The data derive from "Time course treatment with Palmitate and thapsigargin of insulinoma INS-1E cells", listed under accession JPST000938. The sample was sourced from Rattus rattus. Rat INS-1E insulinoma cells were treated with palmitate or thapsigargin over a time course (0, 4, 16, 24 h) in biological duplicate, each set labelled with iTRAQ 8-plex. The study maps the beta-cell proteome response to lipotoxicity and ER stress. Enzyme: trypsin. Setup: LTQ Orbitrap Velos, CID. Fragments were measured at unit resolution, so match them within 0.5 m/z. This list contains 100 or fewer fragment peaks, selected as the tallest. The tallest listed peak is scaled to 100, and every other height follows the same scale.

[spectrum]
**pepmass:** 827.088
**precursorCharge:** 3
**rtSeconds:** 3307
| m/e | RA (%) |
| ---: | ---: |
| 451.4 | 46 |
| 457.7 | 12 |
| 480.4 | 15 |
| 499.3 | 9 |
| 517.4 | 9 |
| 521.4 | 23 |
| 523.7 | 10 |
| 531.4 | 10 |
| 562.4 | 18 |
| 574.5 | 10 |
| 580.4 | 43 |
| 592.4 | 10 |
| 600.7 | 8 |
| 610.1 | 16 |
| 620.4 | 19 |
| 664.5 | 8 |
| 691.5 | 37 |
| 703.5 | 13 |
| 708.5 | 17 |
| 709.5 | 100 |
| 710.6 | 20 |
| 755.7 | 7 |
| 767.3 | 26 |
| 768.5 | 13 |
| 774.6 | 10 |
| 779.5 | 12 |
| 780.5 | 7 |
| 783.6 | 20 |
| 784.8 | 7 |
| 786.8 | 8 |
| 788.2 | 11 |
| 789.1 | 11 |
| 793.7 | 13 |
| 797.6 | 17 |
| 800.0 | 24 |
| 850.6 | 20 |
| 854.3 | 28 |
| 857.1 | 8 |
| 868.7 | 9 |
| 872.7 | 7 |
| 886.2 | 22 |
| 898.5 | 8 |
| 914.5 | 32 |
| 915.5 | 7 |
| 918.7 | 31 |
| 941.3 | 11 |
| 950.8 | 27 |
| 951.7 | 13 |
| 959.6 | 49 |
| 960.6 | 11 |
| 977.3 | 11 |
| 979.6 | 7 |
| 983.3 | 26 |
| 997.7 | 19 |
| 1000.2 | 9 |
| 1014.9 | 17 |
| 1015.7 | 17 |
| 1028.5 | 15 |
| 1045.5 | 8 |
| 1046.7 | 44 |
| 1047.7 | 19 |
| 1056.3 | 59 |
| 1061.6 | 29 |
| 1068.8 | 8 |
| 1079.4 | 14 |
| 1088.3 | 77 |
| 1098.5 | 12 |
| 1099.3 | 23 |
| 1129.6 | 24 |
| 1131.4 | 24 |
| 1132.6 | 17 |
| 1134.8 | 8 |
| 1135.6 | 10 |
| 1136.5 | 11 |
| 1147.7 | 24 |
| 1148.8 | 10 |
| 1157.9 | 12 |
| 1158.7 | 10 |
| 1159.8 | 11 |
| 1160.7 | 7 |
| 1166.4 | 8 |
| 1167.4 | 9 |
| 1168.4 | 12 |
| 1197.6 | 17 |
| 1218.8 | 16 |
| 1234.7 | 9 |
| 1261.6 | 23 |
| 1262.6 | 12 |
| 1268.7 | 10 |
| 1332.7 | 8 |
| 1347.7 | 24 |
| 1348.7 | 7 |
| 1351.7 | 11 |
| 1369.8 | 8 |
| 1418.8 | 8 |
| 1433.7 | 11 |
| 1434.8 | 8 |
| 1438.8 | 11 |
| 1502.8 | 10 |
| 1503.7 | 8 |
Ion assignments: 451.4 [y1 +K[iTRAQ8plex]] | 580.4 [y2 +E] | 709.5 [y3 +E] | 959.6 [y5 +HL] | 1046.7 [y6 +S] | 1147.7 [y7 +T] | 1218.8 [y8 +A] | 610.1 [y8²⁺] | 1347.7 [y9 +E] | 1418.8 [y10 +A] | 783.6 [y11²⁺ +F] | 857.1 [y12²⁺ +F] | 521.4 [b2 +[iTRAQ8plex]-SE] | 620.4 [b3 +V] | 914.5 [b5 +M[Oxidation]F] | 1061.6 [b6 +F] | 1261.6 [b8 +AE] | 1332.7 [b9 +A] | 1433.7 [b10 +T] | 886.2 [b13²⁺ +SHL] | 950.8 [b14²⁺ +E] | 562.4 [y2-H2O] | 708.5 [b10-H2O²⁺] | 1502.8 [b11-H2O] | 592.4 [a3] | 710.6 [y3 iso1] | 915.5 [b5 iso1] | 960.6 [y5 iso1] | 1047.7 [y6 iso1] | 1148.8 [y7 iso1] | 1262.6 [b8 iso1] | 1348.7 [y9 iso1] | 1434.8 [b10 iso1] | 1503.7 [b11-H2O iso1]
Hits:
  [iTRAQ8plex]-SEVM[Oxidation]FFAEATSHLEEK[iTRAQ8plex]: 99%
Formula: C96[13C]14H171N25[15N]2O35S; Theoretical neutral mass: 2478.2562 Da; Bond coverage: 13 of 15; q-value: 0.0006; Observed mass: 2478.242 Da